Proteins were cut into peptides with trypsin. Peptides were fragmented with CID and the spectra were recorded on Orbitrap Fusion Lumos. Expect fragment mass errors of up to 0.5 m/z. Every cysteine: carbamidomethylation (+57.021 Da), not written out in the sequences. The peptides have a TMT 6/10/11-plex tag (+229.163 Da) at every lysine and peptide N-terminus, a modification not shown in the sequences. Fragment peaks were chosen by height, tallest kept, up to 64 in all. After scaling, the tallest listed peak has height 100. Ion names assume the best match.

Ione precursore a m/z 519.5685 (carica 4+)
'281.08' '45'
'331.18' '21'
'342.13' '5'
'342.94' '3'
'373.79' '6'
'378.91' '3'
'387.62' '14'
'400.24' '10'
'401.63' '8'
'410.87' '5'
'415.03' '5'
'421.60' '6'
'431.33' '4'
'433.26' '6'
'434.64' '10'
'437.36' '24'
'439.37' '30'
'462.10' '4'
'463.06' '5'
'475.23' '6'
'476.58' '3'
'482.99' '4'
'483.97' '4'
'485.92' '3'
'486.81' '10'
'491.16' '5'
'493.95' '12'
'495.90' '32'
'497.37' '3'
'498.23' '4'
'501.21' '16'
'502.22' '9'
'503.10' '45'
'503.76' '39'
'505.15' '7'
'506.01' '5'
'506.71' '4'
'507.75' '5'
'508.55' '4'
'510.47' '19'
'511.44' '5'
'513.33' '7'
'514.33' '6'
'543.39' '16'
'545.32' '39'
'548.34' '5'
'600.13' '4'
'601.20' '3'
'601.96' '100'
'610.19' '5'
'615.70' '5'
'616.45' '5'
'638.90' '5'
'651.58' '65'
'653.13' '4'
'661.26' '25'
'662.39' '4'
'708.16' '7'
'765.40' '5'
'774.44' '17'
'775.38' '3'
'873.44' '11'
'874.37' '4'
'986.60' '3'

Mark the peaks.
{"433.26": "y2 +GK", "439.37": "y6^2", "495.90": "y7^2 +L", "545.32": "y8^2 +V", "601.96": "y9^2 +I", "651.58": "y10^2 +V", "434.64": "y10^3", "708.16": "y11^2 +I", "400.24": "b2 +LG", "661.26": "b4 +NM[+15.9949]", "774.44": "b5 +I", "873.44": "b6 +V", "437.36": "b6^2", "986.60": "b7 +I", "493.95": "b7^2", "543.39": "b8^2 +V", "765.40": "b12^2", "331.18": "y7^3 or b4^2", "662.39": "b4+i", "775.38": "b5+i", "874.37": "b6+i"}

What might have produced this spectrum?
LGNM[+15.9949]IVIVLGHHLGK
How sure: near certain
Not ruled out: none